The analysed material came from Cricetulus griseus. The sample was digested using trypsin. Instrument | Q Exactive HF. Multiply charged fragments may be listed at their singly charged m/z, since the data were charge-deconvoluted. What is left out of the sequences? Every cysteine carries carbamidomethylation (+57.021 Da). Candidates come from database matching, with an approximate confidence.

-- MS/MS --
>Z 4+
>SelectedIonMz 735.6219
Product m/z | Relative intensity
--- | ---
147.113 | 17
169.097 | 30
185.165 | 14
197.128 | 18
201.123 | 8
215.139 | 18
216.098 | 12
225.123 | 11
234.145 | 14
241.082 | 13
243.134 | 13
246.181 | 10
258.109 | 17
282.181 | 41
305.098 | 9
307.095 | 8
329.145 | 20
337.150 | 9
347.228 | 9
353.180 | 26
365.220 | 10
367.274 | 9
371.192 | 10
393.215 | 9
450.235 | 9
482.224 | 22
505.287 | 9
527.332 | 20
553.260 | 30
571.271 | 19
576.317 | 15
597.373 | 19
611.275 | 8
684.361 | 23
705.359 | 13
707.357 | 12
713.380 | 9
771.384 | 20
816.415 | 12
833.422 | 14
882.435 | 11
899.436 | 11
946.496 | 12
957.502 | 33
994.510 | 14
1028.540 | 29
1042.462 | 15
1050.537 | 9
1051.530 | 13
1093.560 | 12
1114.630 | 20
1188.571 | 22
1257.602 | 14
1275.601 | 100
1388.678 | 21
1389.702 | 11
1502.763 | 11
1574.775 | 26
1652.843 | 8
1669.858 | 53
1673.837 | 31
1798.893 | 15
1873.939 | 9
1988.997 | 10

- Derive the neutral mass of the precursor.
  In daltons, 2938.458, from (m/z − 1.00728) × 4.

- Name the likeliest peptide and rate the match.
  - EIQEALSQLEEPALISCAGSTDHLLSK [99%]

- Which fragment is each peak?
  147.11 = y1 | 169.10 = int(PA) | 201.12 = int(LS) | 215.14 = a2 | 216.10 = int(SQ) | 225.12 = b2-18 | 234.15 = y2 | 243.13 = b2 | 258.11 = int(QE) | 282.18 = int(PAL) | 329.15 = int(QEA) | 347.23 = y3 | 353.18 = b3-18 | 371.19 = b3 | 482.22 = b4-18 | 553.26 = b5-18 | 571.27 = b5 | 597.37 = y5 | 684.36 = b6 | 771.38 = b7 | 899.44 = b8 | 957.50 = y9 | 994.51 = b9-18 | 1028.54 = y10 | 1188.57 = y11 | 1257.60 = y12-18 | 1275.60 = y12 | 1388.68 = y13 | 1652.84 = y16-17 | 1669.86 = y16 | 1798.89 = y17